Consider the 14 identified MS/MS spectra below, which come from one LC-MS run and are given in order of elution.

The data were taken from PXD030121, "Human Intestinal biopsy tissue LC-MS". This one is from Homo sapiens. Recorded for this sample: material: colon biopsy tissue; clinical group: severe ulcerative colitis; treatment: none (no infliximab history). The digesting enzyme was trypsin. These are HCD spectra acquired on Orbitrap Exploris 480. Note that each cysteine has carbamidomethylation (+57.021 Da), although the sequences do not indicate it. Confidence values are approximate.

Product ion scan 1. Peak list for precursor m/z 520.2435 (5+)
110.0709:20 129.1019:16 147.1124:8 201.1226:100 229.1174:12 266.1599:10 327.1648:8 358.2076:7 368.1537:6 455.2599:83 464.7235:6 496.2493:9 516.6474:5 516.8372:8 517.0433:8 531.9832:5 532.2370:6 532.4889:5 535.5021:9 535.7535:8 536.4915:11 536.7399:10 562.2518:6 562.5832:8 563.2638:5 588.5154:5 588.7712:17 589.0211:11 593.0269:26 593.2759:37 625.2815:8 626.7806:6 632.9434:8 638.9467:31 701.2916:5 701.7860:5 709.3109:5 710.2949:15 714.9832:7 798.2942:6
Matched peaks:
147.11	y_1 +K
358.21	y_3 +PN
455.26	y_4 +P
626.78	y_11^2
625.28	y_17^3
229.12	b_2 +DL
714.98	b_19^3
129.10	y_1-H2O
201.12	a_2
516.84	p-NH3^5
266.16	int HK
368.15	int TEH
496.25	int TEHK
110.07	immonium H
Peptide candidates:
- DLTEHKPSVSNHTQDHSNDPPNK: good
Precursor mass error: -3.5 ppm
Matched intensity: 52%
From protein: Cell adhesion molecule CEACAM1 (CEACAM1, P13688)
Location: 465-487
Organism: Homo sapiens
Measured neutral mass: 2596.181 Da

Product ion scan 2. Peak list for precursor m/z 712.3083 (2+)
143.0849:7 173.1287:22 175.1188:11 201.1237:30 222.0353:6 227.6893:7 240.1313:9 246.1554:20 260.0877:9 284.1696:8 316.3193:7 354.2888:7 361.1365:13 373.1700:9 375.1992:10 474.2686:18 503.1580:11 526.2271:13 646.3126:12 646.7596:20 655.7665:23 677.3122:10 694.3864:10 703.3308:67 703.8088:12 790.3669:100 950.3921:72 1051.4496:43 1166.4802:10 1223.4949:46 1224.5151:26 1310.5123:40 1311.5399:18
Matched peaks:
175.12	y_1 +R
246.16	y_2 +A
375.20	y_3 +E
474.27	y_4 +V
646.31	y_6 +GD
703.33	y_7 +G
790.37	y_8 +S
950.39	y_9 +C
1051.45	y_10 +T
526.23	y_10^2
1166.48	y_11 +D
1223.49	y_12 +G
1310.51	y_13 +S
655.77	y_13^2
201.12	b_2 +IS
373.17	b_4 +GD
646.76	y_13-H2O^2
240.13	b_3-H2O
173.13	a_2
703.81	p-NH3^2
260.09	int SGD
361.14	int SGDT
Peptide candidates:
- ISGDTCSGGDVEAR: firm
Precursor mass error: -1.7 ppm
Matched intensity: 84%
From protein: Sortilin-related receptor (SORL1, Q92673)
Location: 731-744
Organism: Homo sapiens
Measured neutral mass: 1422.602 Da

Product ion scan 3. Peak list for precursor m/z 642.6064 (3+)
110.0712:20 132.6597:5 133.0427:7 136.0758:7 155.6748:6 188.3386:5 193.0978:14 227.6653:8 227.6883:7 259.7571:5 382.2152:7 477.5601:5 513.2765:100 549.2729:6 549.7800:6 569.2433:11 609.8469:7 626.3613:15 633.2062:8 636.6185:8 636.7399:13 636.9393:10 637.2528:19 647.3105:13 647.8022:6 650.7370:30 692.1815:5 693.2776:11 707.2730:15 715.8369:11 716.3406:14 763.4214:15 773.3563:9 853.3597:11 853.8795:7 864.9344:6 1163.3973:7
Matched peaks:
513.28	y_5
626.36	y_6 +L
763.42	y_7 +H
382.22	y_7^2
647.31	y_12^2
715.84	y_13^2 +H
773.36	y_14^2 +D
853.36	y_15^2 +C
569.24	y_15^3
633.21	b_5
1163.40	b_10
650.74	b_11^2 +H
707.27	b_12^2 +L
193.10	a_2
636.94	p-NH3^3
110.07	immonium H
133.04	immonium C(cam)
136.08	immonium Y
716.34	y_13^2 iso1
Peptide candidates:
- GYCDHGGQCQHLPSGPR: good
Precursor mass error: -4.3 ppm
Matched intensity: 71%
From protein: Mucin-4 (MUC4, Q99102)
Location: 5327-5343
Organism: Homo sapiens
Measured neutral mass: 1924.797 Da

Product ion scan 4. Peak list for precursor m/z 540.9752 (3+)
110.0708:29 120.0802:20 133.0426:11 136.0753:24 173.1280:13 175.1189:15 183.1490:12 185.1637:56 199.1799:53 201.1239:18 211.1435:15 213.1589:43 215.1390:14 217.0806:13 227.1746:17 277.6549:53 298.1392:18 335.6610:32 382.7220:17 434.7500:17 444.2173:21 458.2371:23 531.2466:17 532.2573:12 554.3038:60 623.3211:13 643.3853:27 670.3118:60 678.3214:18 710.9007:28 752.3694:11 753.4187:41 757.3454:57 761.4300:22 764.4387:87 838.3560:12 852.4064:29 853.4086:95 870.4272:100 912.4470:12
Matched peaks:
175.12	y_1 +R
643.39	y_5
434.75	y_7^2 +PQ
710.90	y_12^2
761.43	y_13^2 +T
201.12	b_2 +VT
753.42	b_7
173.13	a_2
Peptide candidates:
- VTLRPGEPQQLQVR: good
Precursor mass error: -4.3 ppm
Matched intensity: 15%
From protein: Integrin beta-7 (ITGB7, P26010)
Location: 130-143
Organism: Homo sapiens
Measured neutral mass: 1619.904 Da
Likely also present: LVLSPDAPDR, 2+, precursor 541.80. Ions: b_2 213.16, y_4 458.24, y_6 670.31, y_7 757.35, y_8 870.43

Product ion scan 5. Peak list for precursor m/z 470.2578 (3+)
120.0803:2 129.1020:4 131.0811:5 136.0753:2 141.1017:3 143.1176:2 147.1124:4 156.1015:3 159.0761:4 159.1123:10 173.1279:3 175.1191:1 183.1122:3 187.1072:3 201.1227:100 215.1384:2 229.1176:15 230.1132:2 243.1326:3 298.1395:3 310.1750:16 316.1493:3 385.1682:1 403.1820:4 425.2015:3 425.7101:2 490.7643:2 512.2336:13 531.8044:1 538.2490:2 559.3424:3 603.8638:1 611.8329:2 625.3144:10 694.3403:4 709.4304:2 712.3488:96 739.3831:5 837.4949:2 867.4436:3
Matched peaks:
175.12	y_1 +R
739.38	y_6
867.44	y_7 +Q
490.76	y_8^2 +I
611.83	y_10^2 +LE
187.11	b_2 +SV
425.71	y_7-NH3^2
159.11	a_2
Peptide candidates:
- SVLEIQGQELHR: good
Precursor mass error: +3.2 ppm
Matched intensity: 8%
From protein: Coiled-coil domain-containing protein 88B (CCDC88B, A6NC98)
Location: 1037-1048
Organism: Homo sapiens
Measured neutral mass: 1407.752 Da

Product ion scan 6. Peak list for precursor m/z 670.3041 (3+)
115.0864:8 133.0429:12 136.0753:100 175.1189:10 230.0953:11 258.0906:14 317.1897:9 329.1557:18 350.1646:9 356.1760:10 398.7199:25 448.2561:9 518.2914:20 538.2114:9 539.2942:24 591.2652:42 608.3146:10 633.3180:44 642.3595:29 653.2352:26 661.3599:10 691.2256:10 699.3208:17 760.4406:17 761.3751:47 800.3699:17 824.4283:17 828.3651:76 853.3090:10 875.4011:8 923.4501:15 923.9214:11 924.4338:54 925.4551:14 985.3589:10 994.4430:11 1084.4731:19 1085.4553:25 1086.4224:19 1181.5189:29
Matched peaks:
175.12	y_1 +R
518.29	y_4 +TLE
633.32	y_5 +D
761.38	y_6 +Q
924.43	y_7 +Y
1084.47	y_8 +C
1181.52	y_9 +P
591.27	y_9^2
329.16	b_3 +DGR
539.29	b_5 +PL
699.32	b_6 +C
350.16	b_6^2
828.37	b_7 +E
1085.46	b_9 +PC
800.37	a_7
230.10	int PC-CO
258.09	int PC
133.04	immonium C(cam)
136.08	immonium Y
Peptide candidates:
- DGRPLCEPCYQDTLER: good
Precursor mass error: +6.3 ppm
Matched intensity: 67%
From protein: Filamin-binding LIM protein 1 (FBLIM1, Q8WUP2)
Location: 227-242
Organism: Homo sapiens
Measured neutral mass: 2007.890 Da

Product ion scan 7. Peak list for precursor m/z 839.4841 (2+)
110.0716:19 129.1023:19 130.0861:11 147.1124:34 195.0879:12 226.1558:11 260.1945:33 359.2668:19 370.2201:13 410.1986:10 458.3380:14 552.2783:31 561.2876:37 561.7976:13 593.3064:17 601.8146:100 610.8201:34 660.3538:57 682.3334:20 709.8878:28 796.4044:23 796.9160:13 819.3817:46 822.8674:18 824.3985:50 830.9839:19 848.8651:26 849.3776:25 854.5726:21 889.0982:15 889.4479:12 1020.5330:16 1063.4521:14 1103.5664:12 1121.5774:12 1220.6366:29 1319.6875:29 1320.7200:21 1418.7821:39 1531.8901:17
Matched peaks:
147.11	y_1 +K
260.19	y_2 +L
359.27	y_3 +V
458.34	y_4 +V
854.57	y_8
370.22	b_3 +RNV
824.40	b_7
1020.53	b_9 +PV
1121.58	b_10 +T
561.29	b_10^2
1220.64	b_11 +V
610.82	b_11^2
1319.69	b_12 +V
660.35	b_12^2
1418.78	b_13 +V
709.89	b_13^2
129.10	y_1-H2O
130.09	y_1-NH3
1103.57	b_10-H2O
552.28	b_10-H2O^2
601.81	b_11-H2O^2
796.40	a_7
830.98	p-NH3^2
Peptide candidates:
- RNVPQNDPVTVVVLK: firm
Precursor mass error: -2.2 ppm
Matched intensity: 69%
From protein: Myeloid cell nuclear differentiation antigen (MNDA, P41218)
Location: 204-218
Organism: Homo sapiens
Measured neutral mass: 1676.954 Da

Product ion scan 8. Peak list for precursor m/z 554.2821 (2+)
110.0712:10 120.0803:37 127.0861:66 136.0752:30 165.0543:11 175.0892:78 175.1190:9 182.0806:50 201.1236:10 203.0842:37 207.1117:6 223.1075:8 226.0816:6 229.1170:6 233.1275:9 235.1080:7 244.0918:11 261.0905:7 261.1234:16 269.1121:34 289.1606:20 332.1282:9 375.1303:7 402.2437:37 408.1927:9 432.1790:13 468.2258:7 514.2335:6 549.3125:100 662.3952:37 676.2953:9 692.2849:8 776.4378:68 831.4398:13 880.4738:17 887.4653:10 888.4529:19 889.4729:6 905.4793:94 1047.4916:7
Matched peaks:
175.12	y_1 +R
289.16	y_2 +N
402.24	y_3 +I
549.31	y_4 +F
662.40	y_5 +L
776.44	y_6 +N
905.48	y_7 +E
203.08	b_2 +AM
332.13	b_3 +E
887.47	y_7-H2O
888.45	y_7-NH3
175.09	a_2
226.08	int EN-H2O
244.09	int EN
261.09	int ME
375.13	int MEN
120.08	immonium F
Peptide candidates:
- AMENLFINR: firm
Precursor mass error: -4.2 ppm
Matched intensity: 62%
From protein: Polyunsaturated fatty acid 5-lipoxygenase (ALOX5, P09917)
Location: 185-193
Organism: Homo sapiens
Measured neutral mass: 1106.550 Da

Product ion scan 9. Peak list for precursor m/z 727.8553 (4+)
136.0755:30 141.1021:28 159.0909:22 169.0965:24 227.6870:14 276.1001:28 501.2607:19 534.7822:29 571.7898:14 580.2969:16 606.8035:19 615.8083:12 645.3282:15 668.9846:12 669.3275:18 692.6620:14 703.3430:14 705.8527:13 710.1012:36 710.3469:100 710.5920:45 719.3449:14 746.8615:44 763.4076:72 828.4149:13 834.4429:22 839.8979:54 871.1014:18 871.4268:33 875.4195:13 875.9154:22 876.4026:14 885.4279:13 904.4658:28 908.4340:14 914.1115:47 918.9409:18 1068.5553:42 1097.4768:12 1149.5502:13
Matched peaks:
763.41	y_7
834.44	y_8 +A
1068.56	y_10 +PH
534.78	y_10^2
703.34	y_13^2 +SSY
746.86	y_14^2 +S
839.90	y_15^2 +W
875.42	y_16^2 +A
918.94	y_17^2 +S
668.98	y_19^3 +PA
828.41	y_24^3
871.10	y_25^3 +Q
914.11	y_26^3 +E
710.10	y_27^4 +P
169.10	b_2 +AP
904.47	b_9
501.26	b_10^2 +P
580.30	b_12^2 +AS
615.81	b_13^2 +A
571.79	b_12-NH3^2
606.80	b_13-H2O^2
141.10	a_2
136.08	immonium Y
159.09	immonium W
710.35	y_27^4 iso1
710.59	y_27^4 iso2
875.92	y_16^2 iso1
Peptide candidates:
- APEQRPPAGPASAWSSSYPHAPYLGSAR: good
Precursor mass error: -4.5 ppm
Matched intensity: 79%
From protein: Vinexin (SORBS3, O60504)
Location: 309-336
Organism: Homo sapiens
Measured neutral mass: 2907.392 Da

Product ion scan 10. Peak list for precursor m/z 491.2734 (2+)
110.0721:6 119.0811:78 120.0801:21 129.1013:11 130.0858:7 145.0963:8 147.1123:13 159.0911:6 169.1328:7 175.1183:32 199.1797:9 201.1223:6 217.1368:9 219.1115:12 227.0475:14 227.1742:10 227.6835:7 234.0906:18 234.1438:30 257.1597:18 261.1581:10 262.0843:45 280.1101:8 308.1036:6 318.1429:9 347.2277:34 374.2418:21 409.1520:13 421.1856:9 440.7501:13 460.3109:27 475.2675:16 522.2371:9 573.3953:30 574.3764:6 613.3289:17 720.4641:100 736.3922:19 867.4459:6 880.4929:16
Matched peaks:
147.11	y_1 +K
234.14	y_2 +S
347.23	y_3 +L
460.31	y_4 +I
573.40	y_5 +I
720.46	y_6 +F
880.49	y_7 +C
440.75	y_7^2
262.08	b_2 +TC
409.15	b_3 +F
522.24	b_4 +I
129.10	y_1-H2O
130.09	y_1-NH3
234.09	a_2
199.18	int II-CO
201.12	int LS
227.17	int II
261.16	int FI
280.11	int CF-CO
308.10	int CF
374.24	int FII
421.19	int CFI
120.08	immonium F
Peptide candidates:
- TCFIILSK: firm
Precursor mass error: -4.3 ppm
Matched intensity: 64%
From protein: Exportin-T (XPOT, O43592)
Location: 844-851
Organism: Homo sapiens
Measured neutral mass: 980.532 Da

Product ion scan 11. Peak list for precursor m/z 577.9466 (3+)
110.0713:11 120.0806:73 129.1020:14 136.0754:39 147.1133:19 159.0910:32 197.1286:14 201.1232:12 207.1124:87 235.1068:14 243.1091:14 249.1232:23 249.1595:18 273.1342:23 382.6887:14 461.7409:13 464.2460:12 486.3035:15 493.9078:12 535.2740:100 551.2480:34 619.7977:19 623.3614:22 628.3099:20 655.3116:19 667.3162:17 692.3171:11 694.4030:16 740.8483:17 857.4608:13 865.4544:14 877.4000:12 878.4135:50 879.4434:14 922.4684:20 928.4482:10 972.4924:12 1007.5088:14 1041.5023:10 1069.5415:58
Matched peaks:
486.30	y_4
623.36	y_5 +H
694.40	y_6 +A
857.46	y_7 +Y
972.49	y_8 +D
1069.54	y_9 +P
535.27	y_9^2
628.31	y_10^2 +W
235.11	b_2 +SF
619.80	y_10-NH3^2
740.85	y_12-NH3^2
207.11	a_2
243.11	int QN
110.07	immonium H
120.08	immonium F
136.08	immonium Y
159.09	immonium W
Peptide candidates:
- SFQNWPDYAHLTPR: firm
Precursor mass error: +0.8 ppm
Matched intensity: 59%
From protein: E3 ubiquitin-protein ligase XIAP (XIAP, P98170)
Location: 169-182
Organism: Homo sapiens
Measured neutral mass: 1730.818 Da
Likely also present: GQHVTGSPFQFTVGPLGEGGAHK, 4+, precursor 577.79. Ions: y_1 147.11, y_7 655.31, b_7 667.32, y_9 865.45, y_10 922.47

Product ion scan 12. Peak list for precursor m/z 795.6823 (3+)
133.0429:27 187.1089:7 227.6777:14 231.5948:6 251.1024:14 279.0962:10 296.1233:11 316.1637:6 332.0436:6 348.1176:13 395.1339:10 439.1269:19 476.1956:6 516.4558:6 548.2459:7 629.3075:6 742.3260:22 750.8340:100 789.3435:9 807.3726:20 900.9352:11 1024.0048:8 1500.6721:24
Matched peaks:
629.31	y_5
789.34	y_6 +C
1500.67	y_13
750.83	y_13^2
807.37	y_14^2 +I
279.10	b_2 +DY
439.13	b_3 +C
742.33	y_13-NH3^2
251.10	a_2
187.11	int SV
395.13	int CFS
133.04	immonium C(cam)
Peptide candidates:
- DYCFSVIPNTNGDICGHYPR: good
Precursor mass error: -2.7 ppm
Matched intensity: 74%
From protein: Phosphatidylinositol-3,5-bisphosphate 3-phosphatase MTMR14 (MTMR14, Q8NCE2)
Location: 68-87
Organism: Homo sapiens
Measured neutral mass: 2384.025 Da

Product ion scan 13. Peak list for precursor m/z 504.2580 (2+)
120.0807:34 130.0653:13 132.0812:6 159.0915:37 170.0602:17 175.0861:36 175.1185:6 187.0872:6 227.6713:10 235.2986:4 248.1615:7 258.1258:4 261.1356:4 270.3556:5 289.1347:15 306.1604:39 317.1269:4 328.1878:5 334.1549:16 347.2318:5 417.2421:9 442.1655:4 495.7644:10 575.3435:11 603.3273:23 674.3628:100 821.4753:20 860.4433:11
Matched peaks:
175.12	y_1 +R
417.24	y_3 +LE
603.33	y_4 +W
674.36	y_5 +A
860.44	y_6 +W
334.15	b_2 +FW
306.16	a_2
258.13	int WA
120.08	immonium F
159.09	immonium W
Peptide candidates:
- FWAWLER: firm
Precursor mass error: -1.0 ppm
Matched intensity: 61%
From protein: Transmembrane channel-like protein 8 (TMC8, Q8IU68)
Location: 460-466
Organism: Homo sapiens
Measured neutral mass: 1006.501 Da

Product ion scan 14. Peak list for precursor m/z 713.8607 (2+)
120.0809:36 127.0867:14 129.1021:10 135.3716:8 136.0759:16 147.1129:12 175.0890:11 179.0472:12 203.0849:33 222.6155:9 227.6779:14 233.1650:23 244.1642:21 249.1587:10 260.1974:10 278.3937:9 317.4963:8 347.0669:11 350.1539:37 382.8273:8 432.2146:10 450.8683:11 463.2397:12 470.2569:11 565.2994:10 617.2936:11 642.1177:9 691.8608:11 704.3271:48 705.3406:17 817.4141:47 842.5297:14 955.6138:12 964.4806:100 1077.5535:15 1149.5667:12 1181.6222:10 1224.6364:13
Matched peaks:
432.21	y_4
617.29	y_6 +NA
704.33	y_7 +S
817.41	y_8 +L
964.48	y_9 +F
1077.55	y_10 +I
1224.64	y_11 +F
203.08	b_2 +AM
350.15	b_3 +F
463.24	b_4 +I
175.09	a_2
705.34	p-NH3^2
120.08	immonium F
Peptide candidates:
- AMFIFLSNAGAER: firm
Precursor mass error: -0.4 ppm
Matched intensity: 57%
From protein: Torsin-1A (TOR1A, O14656)
Location: 201-213
Organism: Homo sapiens
Measured neutral mass: 1425.707 Da